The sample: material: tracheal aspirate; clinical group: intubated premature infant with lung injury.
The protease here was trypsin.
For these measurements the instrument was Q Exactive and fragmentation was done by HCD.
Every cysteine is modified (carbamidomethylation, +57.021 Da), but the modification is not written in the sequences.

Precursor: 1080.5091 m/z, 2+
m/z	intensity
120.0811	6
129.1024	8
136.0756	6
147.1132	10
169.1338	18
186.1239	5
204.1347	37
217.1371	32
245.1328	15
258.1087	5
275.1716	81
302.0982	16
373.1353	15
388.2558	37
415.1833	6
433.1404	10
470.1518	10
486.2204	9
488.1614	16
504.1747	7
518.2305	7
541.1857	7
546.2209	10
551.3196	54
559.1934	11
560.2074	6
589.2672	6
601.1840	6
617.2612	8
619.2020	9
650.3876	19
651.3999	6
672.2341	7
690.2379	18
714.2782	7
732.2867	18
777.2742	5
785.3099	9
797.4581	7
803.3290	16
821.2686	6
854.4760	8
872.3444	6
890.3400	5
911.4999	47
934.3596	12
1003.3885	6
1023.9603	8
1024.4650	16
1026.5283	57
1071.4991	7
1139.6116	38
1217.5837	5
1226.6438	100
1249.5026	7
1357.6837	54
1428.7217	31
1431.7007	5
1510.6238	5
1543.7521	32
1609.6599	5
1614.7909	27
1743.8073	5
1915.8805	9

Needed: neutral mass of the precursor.
Result 2159.004 Da; calc: (m/z − 1.00728) × 2.

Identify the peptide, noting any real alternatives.
IMN[+0.9840]GEADAMSLDGGFVYIAGK (probable)

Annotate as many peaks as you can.
F immonium at 120.0811, y1-H2O+ at 129.1024, Y immonium at 136.0756, y1+ at 147.1132, y2-H2O+ at 186.1239, y2+ at 204.1347, a2+ at 217.1371, b2+ at 245.1328, int(GEA) at 258.1087, y3+ at 275.1716, int(N[+0.9840]GE) at 302.0982, int(N[+0.9840]GEA) at 373.1353, y4+ at 388.2558, int(MN[+0.9840]GE) at 433.1404, a5+ at 518.2305, b5+ at 546.2209, y5+ at 551.3196, a6+ at 589.2672, b6+ at 617.2612, y6+ at 650.3876, b7-H2O+ at 714.2782, b7+ at 732.2867, b8-H2O+ at 785.3099, y7+ at 797.4581, b8+ at 803.3290, y8+ at 854.4760, y9+ at 911.4999, b9+ at 934.3596, b10-H2O+ at 1003.3885, y20++ at 1023.9603, y20++ isotope at 1024.4650, y10+ at 1026.5283, p-H2O++ at 1071.4991, y11+ at 1139.6116, y12+ at 1226.6438, b12+ at 1249.5026, y13+ at 1357.6837, y14+ at 1428.7217, b15+ at 1510.6238, y15+ at 1543.7521, y16+ at 1614.7909, y19+ at 1915.8805

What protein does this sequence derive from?
Serotransferrin (TF, P02787), residues 400 to 420.

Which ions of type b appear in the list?
b2, b5, b6, b7, b8, b9, b12 and b15.

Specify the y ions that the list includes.
y1, y2, y3, y4, y5, y6, y7, y8, y9, y10, y11, y12, y13, y14, y15, y16, y19 and y20.

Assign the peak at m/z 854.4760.
m/z 854.4760 represents y8+, namely the last 8 residues (GFVYIAGK), charge 1+.